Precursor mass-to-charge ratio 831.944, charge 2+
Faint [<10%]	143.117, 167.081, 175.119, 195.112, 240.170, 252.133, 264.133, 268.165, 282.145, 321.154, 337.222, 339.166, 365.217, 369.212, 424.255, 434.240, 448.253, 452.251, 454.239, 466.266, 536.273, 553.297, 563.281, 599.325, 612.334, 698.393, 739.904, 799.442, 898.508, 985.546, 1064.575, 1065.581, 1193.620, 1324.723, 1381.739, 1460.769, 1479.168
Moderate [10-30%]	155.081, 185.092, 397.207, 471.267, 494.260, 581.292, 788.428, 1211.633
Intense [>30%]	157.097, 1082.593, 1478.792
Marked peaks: y1 +R 175.12 | y4 +PAQ 471.27 | y5 +Q 599.33 | y6 +V 698.39 | y7 +T 799.44 | y8 +V 898.51 | y9 +S 985.55 | y10 +P 1082.59 | y11 +E 1211.63 | y12 +L 1324.72 | y13 +G 1381.74 | y14 +P 1478.79 | y14^2+ 739.90 | y15^2+ +P 788.43 | b2 +SP 185.09 | b3 +P 282.15 | b4 +G 339.17 | b5 +L 452.25 | b6 +E 581.29 | y4-17 454.24 | y11-18 1193.62 | b2-18 167.08 | b3-18 264.13 | b4-18 321.15 | b5-18 434.24 | b6-18 563.28 | a2 157.10 | a5 424.26 | a6 553.30 | int. PG 155.08 | int. PP 195.11 | int. PPG 252.13 | int. PGL 268.17 | int. PPGL 365.22 | int. PGLE 397.21 | int. PPGLE 494.26 | int. PSVTVQ 612.33
Possible sequences:
* SPPGLEPSVTVQPAQR - 0.99
Elemental formula: C72H119N21O24; Intensity explained: 93%; Bond coverage: 13 of 15; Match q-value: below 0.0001; Protein's organism: Equus caballus; Neutral mass: 1661.873 Da

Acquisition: Taxonomy: Equus caballus. For digestion, trypsin was used. Fragmentation by HCD.